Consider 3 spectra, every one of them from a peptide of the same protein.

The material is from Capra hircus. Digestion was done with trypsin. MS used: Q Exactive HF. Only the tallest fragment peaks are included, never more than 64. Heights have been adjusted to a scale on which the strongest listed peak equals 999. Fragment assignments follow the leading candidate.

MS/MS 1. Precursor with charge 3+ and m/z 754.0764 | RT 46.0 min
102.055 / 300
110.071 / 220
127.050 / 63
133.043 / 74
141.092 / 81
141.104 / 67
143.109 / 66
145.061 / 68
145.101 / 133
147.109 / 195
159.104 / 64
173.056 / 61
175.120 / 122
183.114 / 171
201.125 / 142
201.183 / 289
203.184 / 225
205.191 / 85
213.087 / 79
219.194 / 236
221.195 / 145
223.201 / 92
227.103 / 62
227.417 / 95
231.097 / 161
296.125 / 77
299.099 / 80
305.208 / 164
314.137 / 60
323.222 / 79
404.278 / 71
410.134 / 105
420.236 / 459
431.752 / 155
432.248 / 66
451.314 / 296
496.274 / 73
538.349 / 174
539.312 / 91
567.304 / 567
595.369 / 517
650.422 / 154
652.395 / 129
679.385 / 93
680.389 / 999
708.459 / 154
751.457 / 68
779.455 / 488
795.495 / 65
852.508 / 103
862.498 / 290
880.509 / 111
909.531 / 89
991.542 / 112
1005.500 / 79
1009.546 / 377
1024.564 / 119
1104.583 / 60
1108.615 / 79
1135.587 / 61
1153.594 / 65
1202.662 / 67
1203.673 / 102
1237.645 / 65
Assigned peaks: y1 (451.314), y2 (538.349), y3 (595.369), y4 (708.459), y5 (795.495), y6 (852.508), y7 (909.531), b1 (420.236), b2 (567.304), b3 (680.389), b4 (779.455), b5 (880.509), b6 (1009.546), b7 (1108.615), b8 (1237.645), y9-NH3 (1135.587), b5-H2O (862.498), b6-H2O (991.542), a2 (539.312), a3 (652.395), internal-GS-H2O (127.050), internal-GS (145.061), internal-VT-H2O (183.114), internal-VT (201.125), internal-TE-H2O (213.087), internal-TE (231.097), imm. E (102.055)
Candidate peptides:
  (itraq8)-DFLVTEVENGGSLGSK(itraq8) (0.99)

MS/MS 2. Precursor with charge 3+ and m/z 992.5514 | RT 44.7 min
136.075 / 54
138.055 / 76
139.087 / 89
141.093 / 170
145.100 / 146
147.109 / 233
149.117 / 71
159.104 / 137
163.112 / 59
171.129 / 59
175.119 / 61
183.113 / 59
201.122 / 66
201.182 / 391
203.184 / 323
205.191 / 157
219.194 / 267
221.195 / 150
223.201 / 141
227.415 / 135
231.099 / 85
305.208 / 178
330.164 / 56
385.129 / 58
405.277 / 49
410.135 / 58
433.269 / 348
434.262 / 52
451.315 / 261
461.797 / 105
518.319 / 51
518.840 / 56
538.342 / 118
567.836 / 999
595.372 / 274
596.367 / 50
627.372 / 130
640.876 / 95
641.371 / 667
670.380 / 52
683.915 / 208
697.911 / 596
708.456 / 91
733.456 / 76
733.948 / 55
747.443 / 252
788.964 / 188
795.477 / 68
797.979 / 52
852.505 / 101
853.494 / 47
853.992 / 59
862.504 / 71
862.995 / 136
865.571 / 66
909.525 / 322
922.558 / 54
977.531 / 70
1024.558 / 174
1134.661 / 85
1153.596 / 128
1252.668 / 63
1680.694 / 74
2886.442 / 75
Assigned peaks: y1 (451.315), y2 (538.342), y3 (595.372), y4 (708.456), y5 (795.477), y6 (852.505), y7 (909.525), y8 (1024.558), y9 (1153.596), y10 (1252.668), b1 (433.269), b2 (865.571), b3++ (461.797), b5 (1134.661), b5++ (567.836), b6++ (641.371), b7++ (697.911), b8++ (747.443), b9++ (797.979), b10++ (862.504), b9-H2O++ (788.964), b10-H2O++ (853.494), b10-NH3++ (853.992), a1 (405.277), internal-VT-H2O (183.113), internal-VT (201.122), internal-VTE (330.164), tag ion (305.208)
Candidate peptides:
  (itraq8)-QK(itraq8)GPDFLVTEVEN(deam)GGSLGSK(itraq8) (0.99)

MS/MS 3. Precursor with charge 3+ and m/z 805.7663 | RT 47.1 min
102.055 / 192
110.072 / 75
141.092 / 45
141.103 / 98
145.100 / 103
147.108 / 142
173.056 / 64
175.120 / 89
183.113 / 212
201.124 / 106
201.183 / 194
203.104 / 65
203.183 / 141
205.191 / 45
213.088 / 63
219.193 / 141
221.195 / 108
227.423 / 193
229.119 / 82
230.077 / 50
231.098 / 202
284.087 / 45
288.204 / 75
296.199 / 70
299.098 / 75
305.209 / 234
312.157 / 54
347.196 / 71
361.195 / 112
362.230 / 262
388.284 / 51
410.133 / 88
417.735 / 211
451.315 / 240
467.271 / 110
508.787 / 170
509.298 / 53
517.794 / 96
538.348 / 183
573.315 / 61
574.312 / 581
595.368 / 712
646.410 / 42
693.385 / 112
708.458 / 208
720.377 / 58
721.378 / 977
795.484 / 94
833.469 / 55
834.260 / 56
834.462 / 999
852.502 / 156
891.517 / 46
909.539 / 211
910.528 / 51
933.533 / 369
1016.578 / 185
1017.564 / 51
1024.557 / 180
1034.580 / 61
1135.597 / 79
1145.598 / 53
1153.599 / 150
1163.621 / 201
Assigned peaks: y1 (451.315), y2 (538.348), y3 (595.368), y4 (708.458), y5 (795.484), y6 (852.502), y7 (909.539), y8 (1024.557), y9 (1153.599), b1 (362.230), b3 (574.312), b4 (721.378), b5 (834.462), b6 (933.533), b7 (1034.580), b8 (1163.621), y7-H2O (891.517), y9-H2O (1135.597), b7-H2O (1016.578), b8-H2O (1145.598), a4 (693.385), internal-N(deam)G (173.056), internal-VT-H2O (183.113), internal-VT (201.124), internal-TE-CO (203.104), internal-PD (213.088), internal-EV (229.119), internal-N(deam)GG (230.077), internal-TE (231.098), imm. E (102.055), tag ion (305.209)
Candidate peptides:
  (itraq8)-GPDFLVTEVEN(deam)GGSLGSK(itraq8) (0.99)

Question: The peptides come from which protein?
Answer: Pyruvate kinase (PKM, A0A452ET82).

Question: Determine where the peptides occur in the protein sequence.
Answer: QKGPDFLVTEVENGGSLGSK (187-206), GPDFLVTEVENGGSLGSK (189-206), DFLVTEVENGGSLGSK (191-206).

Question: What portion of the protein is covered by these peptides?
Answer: 4% (20 of 531 residues).